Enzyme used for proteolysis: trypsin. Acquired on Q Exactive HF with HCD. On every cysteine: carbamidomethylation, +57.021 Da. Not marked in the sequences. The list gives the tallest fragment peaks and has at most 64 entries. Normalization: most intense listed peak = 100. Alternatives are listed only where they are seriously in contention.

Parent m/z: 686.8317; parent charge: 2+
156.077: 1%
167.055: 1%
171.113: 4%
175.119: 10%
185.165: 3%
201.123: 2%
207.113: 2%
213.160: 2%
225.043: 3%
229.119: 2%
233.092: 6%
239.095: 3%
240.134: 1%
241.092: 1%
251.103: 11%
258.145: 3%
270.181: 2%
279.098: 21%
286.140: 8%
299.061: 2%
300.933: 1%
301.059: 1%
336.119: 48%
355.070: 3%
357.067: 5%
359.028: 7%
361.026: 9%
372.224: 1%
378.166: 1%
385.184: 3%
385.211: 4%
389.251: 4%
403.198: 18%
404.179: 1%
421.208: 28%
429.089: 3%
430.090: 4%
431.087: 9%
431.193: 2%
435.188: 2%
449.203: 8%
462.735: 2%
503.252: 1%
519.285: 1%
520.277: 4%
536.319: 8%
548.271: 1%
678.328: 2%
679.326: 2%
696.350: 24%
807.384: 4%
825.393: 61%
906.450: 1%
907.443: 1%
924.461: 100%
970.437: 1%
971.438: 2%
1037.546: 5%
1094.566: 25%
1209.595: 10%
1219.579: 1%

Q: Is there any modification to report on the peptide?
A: Yes, namely hydroxyisobutyrylation on K9.

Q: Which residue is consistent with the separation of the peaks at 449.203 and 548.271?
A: Here the gap is 99.068, a match for valine (V) with its residue mass of 99.068.

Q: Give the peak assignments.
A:
- GI internal, 171.113
- y1, 175.119
- IV-CO internal, 185.165
- VE-CO internal, 201.123
- IV internal, 213.160
- VE internal, 229.119
- a2, 251.103
- GIV internal, 270.181
- b2, 279.098
- DGI internal, 286.140
- b3, 336.119
- y2-NH3, 372.224
- DGIV internal, 385.211
- y2, 389.251
- a4, 421.208
- b4-H2O, 431.193
- b4, 449.203
- y6^2, 462.735
- a5, 520.277
- y3, 536.319
- b5, 548.271
- y4-NH3, 679.326
- y4, 696.350
- y5-H2O, 807.384
- y5, 825.393
- y6-H2O, 906.450
- y6-NH3, 907.443
- y6, 924.461
- y7, 1037.546
- y8, 1094.566
- y9, 1209.595

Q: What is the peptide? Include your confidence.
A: YDGIVECFK[hydroxyisobutyryl]R, probability 90%

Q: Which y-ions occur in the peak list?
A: y1, y2, y3, y4, y5, y6, y7, y8 and y9.

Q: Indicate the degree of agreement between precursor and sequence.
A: That is an error of -0.3 ppm, since the calculated m/z is 686.8319.

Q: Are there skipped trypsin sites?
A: It has none.

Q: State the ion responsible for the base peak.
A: Identity of m/z 924.461: y6 - the last 6 residues (VECFKR), charge 1+.